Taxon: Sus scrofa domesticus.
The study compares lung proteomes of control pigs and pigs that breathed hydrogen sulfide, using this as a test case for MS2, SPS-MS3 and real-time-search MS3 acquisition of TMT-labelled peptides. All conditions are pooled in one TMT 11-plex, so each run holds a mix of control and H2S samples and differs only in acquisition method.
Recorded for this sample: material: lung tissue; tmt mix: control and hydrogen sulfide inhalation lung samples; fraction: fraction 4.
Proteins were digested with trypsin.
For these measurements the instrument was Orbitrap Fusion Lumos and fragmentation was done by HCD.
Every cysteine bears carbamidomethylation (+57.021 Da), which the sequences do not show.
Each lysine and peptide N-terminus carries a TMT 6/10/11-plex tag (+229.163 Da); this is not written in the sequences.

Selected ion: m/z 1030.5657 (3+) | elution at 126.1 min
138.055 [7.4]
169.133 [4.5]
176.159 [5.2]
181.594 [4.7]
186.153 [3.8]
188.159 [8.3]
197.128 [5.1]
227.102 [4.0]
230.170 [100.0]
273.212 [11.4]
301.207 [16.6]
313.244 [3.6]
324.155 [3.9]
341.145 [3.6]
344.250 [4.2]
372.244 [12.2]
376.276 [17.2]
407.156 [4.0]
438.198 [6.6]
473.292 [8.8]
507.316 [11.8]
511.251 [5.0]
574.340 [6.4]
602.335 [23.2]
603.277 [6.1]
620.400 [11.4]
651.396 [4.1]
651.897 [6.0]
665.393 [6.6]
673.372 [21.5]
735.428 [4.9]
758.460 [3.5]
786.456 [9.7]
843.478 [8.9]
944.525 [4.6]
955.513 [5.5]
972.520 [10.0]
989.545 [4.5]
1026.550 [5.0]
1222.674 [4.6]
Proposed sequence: AATEALGEKPPENTPVAGYDIMK [high]
PTMs: only the fixed ones; Formula: C129[13C]12H228N29[15N]3O42S; Error: +1.0 ppm; Share of listed intensity explained: 87%; Order not shown by the fragments: P10-T14, P15-V16, G18-Y19
Fragment matches: 376.276 y1, 507.316 y2, 620.400 y3, 735.428 y4, 955.513 y6, 1026.550 y7, 1222.674 y9, 301.207 b1, 372.244 b2, 473.292 b3, 602.335 b4, 673.372 b5, 786.456 b6, 843.478 b7, 972.520 b8, 665.393 b9²⁺, 273.212 a1, 344.250 a2, 574.340 a4, 758.460 a6, 944.525 a8, 169.133 internal PV-CO, 197.128 internal PV, 227.102 internal PE, 324.155 internal PPE, 341.145 internal PEN, 407.156 internal AGYD, 438.198 internal PPEN, 603.277 internal PVAGYD, 230.170 intact tag